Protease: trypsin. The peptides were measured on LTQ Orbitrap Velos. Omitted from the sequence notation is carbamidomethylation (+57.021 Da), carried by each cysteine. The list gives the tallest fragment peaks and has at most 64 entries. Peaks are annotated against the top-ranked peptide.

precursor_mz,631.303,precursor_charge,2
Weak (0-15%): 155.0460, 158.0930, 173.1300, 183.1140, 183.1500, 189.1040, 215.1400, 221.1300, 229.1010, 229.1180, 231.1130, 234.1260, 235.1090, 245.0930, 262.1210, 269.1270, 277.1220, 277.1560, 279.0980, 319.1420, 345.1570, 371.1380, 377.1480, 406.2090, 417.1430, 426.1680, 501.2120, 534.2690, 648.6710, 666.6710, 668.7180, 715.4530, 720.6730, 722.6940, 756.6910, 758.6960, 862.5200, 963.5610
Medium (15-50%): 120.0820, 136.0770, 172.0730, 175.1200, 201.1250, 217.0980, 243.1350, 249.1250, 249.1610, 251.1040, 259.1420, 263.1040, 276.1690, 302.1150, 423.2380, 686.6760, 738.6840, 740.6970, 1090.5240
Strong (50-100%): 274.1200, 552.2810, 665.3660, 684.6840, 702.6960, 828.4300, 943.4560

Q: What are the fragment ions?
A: 175.1200 = y1 | 276.1690 = y2 | 423.2380 = y3 | 552.2810 = y4 | 665.3660 = y5 | 828.4300 = y6 | 943.4560 = y7 | 1090.5240 = y8 | 172.0730 = b2 | 319.1420 = b3 | 158.0930 = y1-NH3 | 259.1420 = y2-NH3 | 406.2090 = y3-NH3 | 534.2690 = y4-H2O | 155.0460 = b2-NH3 | 302.1150 = b3-NH3 | 417.1430 = b4-NH3 | 215.1400 = internal LE-CO | 221.1300 = internal FT-CO | 231.1130 = internal FT-H2O | 234.1260 = internal NF-CO | 235.1090 = internal FD-CO | 243.1350 = internal LE | 249.1250 = internal FT | 249.1610 = internal YL-CO | 251.1040 = internal DY-CO | 262.1210 = internal NF | 263.1040 = internal FD | 277.1220 = internal EF | 277.1560 = internal YL | 279.0980 = internal DY | 377.1480 = internal NFD | 426.1680 = internal FDY | 120.0820 = imm F | 136.0770 = imm Y

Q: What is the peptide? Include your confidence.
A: GNFDYLEFTR
Probability: 99%

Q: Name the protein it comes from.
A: Myosin regulatory light chain 12 (MGAL_10B075508, A0A8B6H870), residues 151 to 160.

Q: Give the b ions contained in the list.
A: b2 and b3.

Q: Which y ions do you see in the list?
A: y1, y2, y3, y4, y5, y6, y7 and y8.

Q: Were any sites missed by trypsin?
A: The peptide contains none.